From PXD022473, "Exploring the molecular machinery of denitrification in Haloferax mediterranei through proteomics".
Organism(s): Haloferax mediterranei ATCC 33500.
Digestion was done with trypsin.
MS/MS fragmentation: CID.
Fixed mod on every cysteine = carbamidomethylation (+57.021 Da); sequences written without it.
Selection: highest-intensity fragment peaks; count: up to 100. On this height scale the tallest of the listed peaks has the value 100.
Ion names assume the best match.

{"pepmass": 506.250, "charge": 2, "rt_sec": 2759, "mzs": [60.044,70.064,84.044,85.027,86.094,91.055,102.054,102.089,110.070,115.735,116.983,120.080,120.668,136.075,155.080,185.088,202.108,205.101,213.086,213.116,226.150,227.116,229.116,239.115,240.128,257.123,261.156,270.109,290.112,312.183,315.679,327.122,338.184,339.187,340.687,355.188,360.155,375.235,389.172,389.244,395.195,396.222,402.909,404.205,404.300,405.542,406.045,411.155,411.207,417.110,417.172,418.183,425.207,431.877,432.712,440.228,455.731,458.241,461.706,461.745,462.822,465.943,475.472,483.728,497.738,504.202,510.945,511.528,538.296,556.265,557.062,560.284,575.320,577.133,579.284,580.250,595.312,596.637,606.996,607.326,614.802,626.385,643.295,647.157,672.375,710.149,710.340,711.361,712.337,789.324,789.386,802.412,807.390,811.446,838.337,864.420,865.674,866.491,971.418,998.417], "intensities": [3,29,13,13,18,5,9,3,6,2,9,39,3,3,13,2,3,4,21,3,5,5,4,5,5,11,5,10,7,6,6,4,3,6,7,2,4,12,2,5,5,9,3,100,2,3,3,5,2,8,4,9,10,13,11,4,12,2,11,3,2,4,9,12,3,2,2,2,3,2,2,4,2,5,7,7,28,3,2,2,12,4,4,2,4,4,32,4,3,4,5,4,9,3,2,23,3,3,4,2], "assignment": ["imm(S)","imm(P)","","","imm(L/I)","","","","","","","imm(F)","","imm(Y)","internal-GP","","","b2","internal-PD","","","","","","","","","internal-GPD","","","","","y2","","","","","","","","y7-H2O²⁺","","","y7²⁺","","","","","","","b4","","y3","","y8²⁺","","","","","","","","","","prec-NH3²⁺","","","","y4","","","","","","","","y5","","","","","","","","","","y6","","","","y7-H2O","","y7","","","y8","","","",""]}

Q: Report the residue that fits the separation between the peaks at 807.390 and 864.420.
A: Spacing 57.030 -> glycine (G), residue mass 57.021.

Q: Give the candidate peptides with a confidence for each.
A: FGPDGISYR - firm, 99%